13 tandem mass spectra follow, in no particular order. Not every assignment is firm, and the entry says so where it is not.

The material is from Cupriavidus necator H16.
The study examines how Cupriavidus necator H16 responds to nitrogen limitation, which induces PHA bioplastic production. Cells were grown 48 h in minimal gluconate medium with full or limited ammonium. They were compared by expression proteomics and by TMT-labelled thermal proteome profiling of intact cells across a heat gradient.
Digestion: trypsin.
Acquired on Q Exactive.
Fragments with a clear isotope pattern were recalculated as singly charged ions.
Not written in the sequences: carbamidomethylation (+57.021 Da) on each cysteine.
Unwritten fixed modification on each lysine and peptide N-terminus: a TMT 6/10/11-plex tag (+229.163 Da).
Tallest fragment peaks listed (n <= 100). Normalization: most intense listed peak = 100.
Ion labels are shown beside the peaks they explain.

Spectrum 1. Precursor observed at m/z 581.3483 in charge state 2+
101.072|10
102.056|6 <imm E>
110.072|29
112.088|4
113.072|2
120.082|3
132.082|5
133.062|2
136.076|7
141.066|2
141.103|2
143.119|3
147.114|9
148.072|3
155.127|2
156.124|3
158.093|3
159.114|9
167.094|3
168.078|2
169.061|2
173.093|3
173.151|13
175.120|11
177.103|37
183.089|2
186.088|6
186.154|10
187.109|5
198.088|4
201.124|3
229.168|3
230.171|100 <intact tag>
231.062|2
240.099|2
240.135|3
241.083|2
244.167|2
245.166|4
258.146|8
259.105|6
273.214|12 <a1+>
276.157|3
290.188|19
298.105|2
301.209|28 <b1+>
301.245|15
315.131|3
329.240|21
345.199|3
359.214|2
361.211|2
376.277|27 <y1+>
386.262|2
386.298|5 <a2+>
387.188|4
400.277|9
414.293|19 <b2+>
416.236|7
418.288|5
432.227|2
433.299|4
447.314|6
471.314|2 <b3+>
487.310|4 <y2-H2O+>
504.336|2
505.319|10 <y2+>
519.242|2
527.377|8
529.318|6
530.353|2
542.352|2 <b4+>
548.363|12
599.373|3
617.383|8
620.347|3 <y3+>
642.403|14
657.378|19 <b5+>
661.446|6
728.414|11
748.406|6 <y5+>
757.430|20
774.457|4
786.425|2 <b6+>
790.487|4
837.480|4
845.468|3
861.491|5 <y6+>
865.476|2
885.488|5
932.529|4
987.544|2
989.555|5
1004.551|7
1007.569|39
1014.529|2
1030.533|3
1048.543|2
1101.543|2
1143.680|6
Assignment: AIGADEK 0.98
Modifications: only the fixed ones | Calculated mass: 1160.6807 Da | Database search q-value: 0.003 | From protein: Phenylalanine--tRNA ligase beta subunit (pheT, Q0KBY8) | Termini: one end was not made by the enzyme

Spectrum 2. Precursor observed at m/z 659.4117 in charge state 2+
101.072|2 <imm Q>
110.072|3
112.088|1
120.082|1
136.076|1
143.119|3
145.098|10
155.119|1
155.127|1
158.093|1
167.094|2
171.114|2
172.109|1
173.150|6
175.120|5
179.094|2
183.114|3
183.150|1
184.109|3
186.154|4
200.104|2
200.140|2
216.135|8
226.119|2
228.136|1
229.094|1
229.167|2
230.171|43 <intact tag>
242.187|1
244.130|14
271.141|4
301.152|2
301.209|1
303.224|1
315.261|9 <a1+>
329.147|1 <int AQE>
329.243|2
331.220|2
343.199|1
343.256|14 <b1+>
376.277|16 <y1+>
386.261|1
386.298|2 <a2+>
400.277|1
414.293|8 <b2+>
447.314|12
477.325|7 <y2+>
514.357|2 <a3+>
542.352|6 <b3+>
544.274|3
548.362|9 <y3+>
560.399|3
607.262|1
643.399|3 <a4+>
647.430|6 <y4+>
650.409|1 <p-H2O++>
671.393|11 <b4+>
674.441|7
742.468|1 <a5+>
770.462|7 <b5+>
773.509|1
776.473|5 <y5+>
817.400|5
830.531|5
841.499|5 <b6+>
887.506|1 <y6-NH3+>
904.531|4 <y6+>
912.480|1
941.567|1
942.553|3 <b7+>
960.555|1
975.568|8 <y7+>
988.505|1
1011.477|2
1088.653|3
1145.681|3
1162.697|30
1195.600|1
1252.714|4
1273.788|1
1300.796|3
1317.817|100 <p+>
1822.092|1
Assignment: LAQEVATK 0.99
Modifications: only the fixed ones | Calculated mass: 1316.8069 Da | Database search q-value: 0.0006 | From protein: Acetoacetyl-CoA reductase (phaB, P14697) | Termini: one end was not made by the enzyme

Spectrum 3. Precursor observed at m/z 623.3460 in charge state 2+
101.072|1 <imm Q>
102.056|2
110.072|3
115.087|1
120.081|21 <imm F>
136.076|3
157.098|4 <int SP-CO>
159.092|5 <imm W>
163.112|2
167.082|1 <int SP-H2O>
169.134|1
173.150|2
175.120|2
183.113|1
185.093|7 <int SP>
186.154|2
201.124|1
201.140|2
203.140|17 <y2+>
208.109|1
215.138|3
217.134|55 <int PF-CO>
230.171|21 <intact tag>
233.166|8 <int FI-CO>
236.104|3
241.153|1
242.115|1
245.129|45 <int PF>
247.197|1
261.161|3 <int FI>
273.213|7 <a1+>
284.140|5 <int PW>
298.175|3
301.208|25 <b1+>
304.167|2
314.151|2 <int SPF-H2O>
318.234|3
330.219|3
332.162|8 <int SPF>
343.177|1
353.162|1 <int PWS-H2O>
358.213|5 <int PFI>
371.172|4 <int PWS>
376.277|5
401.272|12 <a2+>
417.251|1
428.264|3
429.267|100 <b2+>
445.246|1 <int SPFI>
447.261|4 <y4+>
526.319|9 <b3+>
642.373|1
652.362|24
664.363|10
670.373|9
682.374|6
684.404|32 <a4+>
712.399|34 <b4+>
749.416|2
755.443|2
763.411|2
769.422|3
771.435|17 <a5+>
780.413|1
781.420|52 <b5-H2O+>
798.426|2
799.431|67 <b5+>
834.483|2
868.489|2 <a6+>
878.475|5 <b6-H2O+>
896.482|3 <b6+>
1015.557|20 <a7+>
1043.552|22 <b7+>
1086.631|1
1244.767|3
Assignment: AQPWSPFIA 0.99
Modifications: only the fixed ones | Calculated mass: 1244.6756 Da | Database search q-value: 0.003 | Termini: one end was not made by the enzyme

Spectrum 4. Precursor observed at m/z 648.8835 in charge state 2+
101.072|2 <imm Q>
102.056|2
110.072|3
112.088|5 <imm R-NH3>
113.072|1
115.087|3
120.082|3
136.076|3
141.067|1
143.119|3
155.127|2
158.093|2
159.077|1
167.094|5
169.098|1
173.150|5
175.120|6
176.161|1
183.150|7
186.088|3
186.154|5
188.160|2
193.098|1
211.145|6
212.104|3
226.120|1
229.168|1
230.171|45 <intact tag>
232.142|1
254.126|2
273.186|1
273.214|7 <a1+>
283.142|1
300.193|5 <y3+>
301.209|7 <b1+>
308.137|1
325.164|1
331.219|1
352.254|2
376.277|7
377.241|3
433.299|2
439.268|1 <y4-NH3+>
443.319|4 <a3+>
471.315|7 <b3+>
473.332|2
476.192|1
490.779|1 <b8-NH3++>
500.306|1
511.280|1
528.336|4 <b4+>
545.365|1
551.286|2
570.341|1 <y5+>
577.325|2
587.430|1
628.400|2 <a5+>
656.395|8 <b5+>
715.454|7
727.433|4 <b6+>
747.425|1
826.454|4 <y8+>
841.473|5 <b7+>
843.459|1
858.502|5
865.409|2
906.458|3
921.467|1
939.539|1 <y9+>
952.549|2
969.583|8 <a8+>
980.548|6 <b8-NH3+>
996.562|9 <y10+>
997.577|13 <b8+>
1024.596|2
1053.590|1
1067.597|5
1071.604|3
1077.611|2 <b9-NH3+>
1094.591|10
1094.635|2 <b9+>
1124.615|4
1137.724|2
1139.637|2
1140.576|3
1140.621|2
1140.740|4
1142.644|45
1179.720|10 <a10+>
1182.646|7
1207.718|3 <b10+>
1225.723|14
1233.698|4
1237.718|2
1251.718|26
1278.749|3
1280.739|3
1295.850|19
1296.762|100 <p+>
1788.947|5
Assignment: AGLGQANRPIA 0.99
Modifications: only the fixed ones | Calculated mass: 1295.7513 Da | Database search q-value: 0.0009 | From protein: ATP-dependent Clp protease ATP-binding subunit (clpC2, Q0K1F3) | Termini: one end was not made by the enzyme

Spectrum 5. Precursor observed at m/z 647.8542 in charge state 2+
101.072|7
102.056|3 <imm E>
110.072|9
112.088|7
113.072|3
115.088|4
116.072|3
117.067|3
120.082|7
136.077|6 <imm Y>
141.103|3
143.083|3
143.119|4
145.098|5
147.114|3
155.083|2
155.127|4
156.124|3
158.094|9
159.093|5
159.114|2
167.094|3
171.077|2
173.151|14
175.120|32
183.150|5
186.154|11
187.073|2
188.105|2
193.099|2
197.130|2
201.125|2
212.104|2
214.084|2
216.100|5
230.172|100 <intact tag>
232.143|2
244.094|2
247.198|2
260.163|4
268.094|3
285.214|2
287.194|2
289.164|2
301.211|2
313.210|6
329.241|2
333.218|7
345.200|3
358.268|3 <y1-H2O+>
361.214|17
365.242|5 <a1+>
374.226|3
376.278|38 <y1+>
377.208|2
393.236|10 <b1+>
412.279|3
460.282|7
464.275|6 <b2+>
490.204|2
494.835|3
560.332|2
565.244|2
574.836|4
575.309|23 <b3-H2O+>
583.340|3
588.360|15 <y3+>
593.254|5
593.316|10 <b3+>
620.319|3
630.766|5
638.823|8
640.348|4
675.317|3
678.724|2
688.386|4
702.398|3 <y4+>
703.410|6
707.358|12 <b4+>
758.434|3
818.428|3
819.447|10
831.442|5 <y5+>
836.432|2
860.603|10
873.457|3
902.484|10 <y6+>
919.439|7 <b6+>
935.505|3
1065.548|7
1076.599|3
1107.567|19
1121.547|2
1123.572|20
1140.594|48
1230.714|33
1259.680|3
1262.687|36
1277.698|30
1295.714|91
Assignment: YAENPDK 0.95
Modifications: only the fixed ones | Calculated mass: 1293.6971 Da | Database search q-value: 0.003 | Termini: one end was not made by the enzyme

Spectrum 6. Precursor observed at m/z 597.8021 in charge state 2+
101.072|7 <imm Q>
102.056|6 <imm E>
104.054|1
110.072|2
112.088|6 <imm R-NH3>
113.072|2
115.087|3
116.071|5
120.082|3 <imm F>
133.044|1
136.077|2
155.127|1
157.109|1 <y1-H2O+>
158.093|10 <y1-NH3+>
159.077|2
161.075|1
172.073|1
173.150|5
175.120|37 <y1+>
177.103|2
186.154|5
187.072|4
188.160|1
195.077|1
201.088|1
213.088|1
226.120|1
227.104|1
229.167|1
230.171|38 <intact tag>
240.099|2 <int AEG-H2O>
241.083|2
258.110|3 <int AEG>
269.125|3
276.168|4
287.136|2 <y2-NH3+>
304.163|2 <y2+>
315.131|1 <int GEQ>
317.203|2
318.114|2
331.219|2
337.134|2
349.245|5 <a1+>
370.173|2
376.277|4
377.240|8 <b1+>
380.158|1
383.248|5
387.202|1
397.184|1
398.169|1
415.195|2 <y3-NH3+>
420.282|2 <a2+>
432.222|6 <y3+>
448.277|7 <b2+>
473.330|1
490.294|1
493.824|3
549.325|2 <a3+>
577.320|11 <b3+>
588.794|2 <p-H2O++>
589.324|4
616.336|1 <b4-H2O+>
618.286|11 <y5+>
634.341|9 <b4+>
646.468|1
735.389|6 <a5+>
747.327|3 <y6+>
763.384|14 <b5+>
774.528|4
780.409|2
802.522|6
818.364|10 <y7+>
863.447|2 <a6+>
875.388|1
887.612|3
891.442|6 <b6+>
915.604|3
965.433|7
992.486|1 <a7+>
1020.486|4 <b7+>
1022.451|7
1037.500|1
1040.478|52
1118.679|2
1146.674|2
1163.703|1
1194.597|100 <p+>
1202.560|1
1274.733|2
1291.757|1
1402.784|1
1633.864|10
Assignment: FAEGEQER 0.99
Modifications: only the fixed ones | Calculated mass: 1193.5880 Da | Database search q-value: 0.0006 | From protein: Malic enzyme (NAD-binding) (maeA, Q0K6Z3) | Termini: one end was not made by the enzyme

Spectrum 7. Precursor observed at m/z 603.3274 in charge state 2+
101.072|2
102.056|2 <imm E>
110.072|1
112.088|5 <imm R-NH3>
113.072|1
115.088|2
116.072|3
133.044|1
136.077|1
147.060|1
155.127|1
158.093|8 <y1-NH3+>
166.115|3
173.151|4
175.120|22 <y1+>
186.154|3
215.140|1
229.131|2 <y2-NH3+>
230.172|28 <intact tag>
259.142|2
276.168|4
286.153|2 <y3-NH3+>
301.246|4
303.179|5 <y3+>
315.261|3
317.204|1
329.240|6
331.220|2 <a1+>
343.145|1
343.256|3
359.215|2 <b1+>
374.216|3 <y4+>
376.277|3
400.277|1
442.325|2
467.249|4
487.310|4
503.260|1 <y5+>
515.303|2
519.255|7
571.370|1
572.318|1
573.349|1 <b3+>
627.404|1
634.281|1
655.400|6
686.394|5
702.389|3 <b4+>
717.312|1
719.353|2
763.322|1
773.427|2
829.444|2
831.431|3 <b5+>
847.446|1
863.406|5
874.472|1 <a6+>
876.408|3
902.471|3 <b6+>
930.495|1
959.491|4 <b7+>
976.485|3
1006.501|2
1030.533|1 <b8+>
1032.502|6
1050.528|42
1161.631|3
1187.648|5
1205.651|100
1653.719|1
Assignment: ETLEEAGAR at M+1 0.90
Modifications: only the fixed ones | Calculated mass: 1203.6298 Da | From protein: ADP-ribose pyrophosphatase (H16_A1404, Q0KBT1)

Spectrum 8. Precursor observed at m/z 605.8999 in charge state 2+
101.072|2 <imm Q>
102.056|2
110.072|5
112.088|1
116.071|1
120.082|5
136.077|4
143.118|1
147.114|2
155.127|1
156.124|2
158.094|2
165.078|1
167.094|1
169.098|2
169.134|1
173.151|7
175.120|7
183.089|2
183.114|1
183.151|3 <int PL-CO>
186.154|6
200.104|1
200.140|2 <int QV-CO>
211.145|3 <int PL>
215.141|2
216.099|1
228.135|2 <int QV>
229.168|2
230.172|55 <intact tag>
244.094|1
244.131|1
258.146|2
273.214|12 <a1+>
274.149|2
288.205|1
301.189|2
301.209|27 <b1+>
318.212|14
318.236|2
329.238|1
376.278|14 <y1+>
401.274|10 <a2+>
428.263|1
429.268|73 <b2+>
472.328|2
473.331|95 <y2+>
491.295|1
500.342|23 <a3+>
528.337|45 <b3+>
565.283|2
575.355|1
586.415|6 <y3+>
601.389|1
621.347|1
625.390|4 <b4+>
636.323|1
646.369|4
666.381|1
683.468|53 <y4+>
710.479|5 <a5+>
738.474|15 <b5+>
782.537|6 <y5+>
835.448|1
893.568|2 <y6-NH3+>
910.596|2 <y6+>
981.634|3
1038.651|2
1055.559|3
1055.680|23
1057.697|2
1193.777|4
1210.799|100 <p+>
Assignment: AQVPLPK 0.99
Modifications: only the fixed ones | Calculated mass: 1209.7851 Da | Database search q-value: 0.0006 | From protein: ABC-type transporter, periplasmic component: NitT family (H16_A0359, Q0KER1) | Termini: one end was not made by the enzyme

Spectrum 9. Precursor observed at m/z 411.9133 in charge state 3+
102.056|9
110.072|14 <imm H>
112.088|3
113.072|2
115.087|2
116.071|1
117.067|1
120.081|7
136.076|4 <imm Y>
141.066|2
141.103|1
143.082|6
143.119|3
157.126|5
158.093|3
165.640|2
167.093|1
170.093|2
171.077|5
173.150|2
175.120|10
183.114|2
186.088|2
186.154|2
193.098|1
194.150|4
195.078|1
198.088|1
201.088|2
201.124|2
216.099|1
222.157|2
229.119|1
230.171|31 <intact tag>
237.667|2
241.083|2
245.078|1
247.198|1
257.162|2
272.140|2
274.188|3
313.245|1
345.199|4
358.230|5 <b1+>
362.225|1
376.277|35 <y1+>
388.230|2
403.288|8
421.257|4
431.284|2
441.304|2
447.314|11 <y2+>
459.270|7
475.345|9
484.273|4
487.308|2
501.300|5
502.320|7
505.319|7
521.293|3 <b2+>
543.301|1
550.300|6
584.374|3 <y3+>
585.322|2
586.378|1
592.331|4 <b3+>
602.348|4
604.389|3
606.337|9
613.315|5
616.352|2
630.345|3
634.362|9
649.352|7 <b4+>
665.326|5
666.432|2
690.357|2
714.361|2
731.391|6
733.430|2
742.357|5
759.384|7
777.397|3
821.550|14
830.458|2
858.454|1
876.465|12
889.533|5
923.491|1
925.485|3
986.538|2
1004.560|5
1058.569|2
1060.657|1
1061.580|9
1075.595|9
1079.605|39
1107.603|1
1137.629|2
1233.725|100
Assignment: QYAGHAK at M+1 0.75

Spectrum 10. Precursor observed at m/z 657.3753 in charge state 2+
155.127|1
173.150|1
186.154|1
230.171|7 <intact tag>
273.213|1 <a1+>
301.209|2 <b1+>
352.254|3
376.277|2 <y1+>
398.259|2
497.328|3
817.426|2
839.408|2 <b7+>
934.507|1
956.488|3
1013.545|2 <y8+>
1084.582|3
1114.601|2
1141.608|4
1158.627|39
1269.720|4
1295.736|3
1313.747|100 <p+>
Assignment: ASAATGEVK, carrying a sodium ion in place of a proton (+21.982 Da) at an undetermined site 0.40

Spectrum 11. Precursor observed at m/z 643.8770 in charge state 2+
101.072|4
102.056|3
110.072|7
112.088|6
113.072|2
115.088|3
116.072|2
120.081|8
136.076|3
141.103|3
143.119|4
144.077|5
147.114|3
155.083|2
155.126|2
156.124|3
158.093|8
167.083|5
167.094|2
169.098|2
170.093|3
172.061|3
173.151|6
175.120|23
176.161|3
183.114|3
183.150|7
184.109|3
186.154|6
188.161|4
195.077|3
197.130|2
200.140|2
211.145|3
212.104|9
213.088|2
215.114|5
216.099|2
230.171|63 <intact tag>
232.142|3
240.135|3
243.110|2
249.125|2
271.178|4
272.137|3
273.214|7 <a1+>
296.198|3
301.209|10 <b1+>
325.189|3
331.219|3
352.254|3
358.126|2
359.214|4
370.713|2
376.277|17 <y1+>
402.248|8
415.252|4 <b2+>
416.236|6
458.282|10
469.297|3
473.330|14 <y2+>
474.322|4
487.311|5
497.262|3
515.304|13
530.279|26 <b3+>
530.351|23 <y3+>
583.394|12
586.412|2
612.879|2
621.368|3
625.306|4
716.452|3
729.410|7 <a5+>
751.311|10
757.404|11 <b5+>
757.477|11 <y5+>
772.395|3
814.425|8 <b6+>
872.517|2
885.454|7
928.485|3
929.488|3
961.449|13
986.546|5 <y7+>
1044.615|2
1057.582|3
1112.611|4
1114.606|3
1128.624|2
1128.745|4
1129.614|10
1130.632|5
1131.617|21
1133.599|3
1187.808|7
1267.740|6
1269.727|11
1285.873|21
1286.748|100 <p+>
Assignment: ANN(+0.98)NIGPK 0.75 or AN(+0.98)NNIGPK 0.25
Positional isomers that this scan does not fully resolve.
From protein: Succinate dehydrogenase hydrophobic membrane anchor subunit (sdhD, Q0K8F8)

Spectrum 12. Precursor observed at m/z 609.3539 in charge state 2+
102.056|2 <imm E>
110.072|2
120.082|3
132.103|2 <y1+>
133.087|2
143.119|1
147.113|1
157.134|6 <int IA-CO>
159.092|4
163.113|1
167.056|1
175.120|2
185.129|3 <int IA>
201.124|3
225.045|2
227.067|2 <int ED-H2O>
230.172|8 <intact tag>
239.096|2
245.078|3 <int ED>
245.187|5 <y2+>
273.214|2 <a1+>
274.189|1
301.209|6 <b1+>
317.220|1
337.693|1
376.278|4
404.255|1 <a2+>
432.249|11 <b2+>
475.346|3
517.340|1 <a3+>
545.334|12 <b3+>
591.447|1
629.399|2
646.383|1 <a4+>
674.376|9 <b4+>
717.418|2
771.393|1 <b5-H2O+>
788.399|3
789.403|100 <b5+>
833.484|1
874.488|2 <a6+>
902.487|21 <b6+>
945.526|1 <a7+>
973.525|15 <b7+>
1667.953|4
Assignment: AMLEDIAIL 0.99
Modifications: only the fixed ones | Calculated mass: 1216.6940 Da | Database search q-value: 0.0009 | From protein: Chaperonin GroEL (groEL, Q0KDR7) | Termini: one end was not made by the enzyme

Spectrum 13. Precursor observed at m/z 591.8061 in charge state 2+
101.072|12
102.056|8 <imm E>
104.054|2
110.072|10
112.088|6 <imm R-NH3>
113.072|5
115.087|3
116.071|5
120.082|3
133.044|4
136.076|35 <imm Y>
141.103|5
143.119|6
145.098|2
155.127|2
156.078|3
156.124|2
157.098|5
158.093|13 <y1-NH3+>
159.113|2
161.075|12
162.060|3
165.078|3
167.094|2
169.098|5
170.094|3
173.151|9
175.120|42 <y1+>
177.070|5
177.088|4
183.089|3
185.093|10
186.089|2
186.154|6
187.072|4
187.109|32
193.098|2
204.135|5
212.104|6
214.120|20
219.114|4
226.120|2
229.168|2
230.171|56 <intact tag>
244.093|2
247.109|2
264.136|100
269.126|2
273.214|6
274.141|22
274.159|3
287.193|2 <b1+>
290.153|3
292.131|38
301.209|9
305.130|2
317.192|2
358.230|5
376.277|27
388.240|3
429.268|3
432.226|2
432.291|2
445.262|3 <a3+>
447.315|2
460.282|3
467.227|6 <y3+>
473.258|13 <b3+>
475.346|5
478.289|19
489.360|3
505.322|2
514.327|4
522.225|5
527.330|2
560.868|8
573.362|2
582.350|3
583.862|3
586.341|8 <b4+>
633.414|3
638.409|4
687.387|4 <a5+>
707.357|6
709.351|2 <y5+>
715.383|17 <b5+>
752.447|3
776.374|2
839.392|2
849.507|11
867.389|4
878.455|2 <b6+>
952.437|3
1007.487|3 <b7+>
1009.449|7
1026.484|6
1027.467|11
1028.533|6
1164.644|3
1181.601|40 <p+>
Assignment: GGEIEYER at M+1 0.95
Modifications: only the fixed ones | Calculated mass: 1180.5927 Da